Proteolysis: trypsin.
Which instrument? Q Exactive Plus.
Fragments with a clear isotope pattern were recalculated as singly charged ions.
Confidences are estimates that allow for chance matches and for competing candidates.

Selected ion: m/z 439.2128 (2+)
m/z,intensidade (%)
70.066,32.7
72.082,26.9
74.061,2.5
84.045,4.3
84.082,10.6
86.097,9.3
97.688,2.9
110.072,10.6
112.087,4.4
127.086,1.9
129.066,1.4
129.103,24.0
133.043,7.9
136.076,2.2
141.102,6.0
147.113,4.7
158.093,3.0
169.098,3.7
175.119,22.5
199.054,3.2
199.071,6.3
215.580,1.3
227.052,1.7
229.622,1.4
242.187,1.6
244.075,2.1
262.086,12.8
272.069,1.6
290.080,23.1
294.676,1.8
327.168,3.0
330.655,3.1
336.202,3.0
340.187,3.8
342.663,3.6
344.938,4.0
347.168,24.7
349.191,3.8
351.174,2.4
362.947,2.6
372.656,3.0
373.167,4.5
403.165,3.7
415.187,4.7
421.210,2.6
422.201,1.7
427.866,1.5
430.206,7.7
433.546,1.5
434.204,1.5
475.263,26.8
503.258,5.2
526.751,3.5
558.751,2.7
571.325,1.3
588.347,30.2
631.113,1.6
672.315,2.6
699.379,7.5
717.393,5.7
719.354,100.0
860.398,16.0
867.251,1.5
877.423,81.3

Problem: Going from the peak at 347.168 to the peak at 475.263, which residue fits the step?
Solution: They sit 128.095 apart, and that matches lysine (K) (residue mass 128.095).

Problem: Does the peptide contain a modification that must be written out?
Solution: Yes, it is modified: carbamidomethylation on C1.

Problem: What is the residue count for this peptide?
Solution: 7 residues long.

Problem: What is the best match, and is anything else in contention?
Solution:
1) C(+57.02)ELKGDR | high

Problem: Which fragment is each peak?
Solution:
84.045	imm(E-H2O)
84.082	imm(K-NH3)
86.097	imm(L/I)
112.087	imm(R-NH3)
133.043	a1
158.093	y1-NH3
175.119	y1
229.622	y4-NH3(2+)
262.086	a2
272.069	b2-H2O
290.080	b2
294.676	y5(2+)
347.168	y3
403.165	b3
430.206	precursor-H2O(2+)
475.263	y4
571.325	y5-NH3
588.347	y5
699.379	y6-H2O
717.393	y6
877.423	precursor

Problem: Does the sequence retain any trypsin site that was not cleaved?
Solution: No cut occurred after K4, so the count is 1.

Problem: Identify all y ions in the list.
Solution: y1, y3, y4, y5 and y6.

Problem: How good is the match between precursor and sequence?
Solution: -1.5 ppm, based on a calculated m/z of 439.2135.